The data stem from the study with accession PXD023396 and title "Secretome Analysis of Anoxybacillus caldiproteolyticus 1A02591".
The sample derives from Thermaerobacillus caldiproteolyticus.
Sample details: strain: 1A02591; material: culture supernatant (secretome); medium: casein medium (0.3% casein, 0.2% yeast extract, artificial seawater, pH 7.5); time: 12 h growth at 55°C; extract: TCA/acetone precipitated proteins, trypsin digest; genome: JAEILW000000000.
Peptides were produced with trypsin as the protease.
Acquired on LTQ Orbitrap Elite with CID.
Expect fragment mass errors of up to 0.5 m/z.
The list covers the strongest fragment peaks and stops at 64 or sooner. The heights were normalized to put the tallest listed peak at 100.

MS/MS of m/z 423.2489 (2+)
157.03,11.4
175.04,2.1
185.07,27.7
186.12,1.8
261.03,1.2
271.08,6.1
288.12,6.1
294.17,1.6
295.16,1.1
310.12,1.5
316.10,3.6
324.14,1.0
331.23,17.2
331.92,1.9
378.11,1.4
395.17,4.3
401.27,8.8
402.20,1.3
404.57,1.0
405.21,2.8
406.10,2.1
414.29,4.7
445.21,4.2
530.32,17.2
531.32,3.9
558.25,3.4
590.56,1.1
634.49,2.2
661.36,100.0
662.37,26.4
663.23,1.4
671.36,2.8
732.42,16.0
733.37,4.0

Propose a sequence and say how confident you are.
IAMELLR
Match confidence: secure

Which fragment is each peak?
157.03: a(2) or y(1)-H2O, 175.04: y(1), 185.07: b(2), 271.08: y(2)-NH3, 316.10: b(3), 331.23: y(5)(2+), 401.27: y(3), 402.20: y(3) M+1, 414.29: precursor-H2O(2+), 445.21: b(4), 530.32: y(4), 531.32: y(4) M+1, 558.25: b(5), 661.36: y(5), 662.37: y(5) M+1, 671.36: b(6), 732.42: y(6), 733.37: y(6) M+1

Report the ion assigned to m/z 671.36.
You are looking at b(6) at m/z 671.36, which corresponds to the first 6 residues (IAMELL), charge 1+.

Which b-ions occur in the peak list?
b2, b3, b4, b5 and b6.

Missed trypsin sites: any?
No, none.